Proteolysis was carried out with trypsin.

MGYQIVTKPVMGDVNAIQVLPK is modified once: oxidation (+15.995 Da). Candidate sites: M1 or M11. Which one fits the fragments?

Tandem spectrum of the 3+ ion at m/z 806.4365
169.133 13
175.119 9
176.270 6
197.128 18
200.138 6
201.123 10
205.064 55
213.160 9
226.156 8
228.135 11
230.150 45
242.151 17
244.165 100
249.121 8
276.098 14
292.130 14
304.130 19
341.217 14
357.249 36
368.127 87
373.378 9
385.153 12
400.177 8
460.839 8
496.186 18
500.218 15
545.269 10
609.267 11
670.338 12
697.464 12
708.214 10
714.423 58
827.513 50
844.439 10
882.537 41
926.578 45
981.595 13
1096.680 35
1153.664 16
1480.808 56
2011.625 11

Putting the modification on M1 matches b2 at 205.064, b3 at 368.127 and y14 at 1480.808; putting it on M11 does not. The site is M1: M[+15.9949]GYQIVTKPVMGDVNAIQVLPK.

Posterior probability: 0.99
Peak annotations:
PV-CO internal 169.13
PV internal 197.13
QV-CO internal 200.14
VT internal 201.12
b2 205.06
IV internal 213.16
y2-H2O 226.16
QV internal 228.14
TK internal 230.15
QI internal 242.15
y2 244.17
YQ internal 292.13
b3-CH4SO 304.13
QIV internal 341.22
y3 357.25
b3 368.13
b4 496.19
PVMGD internal 500.22
b5-CH4SO 545.27
b5 609.27
y6 697.46
y8 882.54
y9 981.60
y11 1153.66
y14 1480.81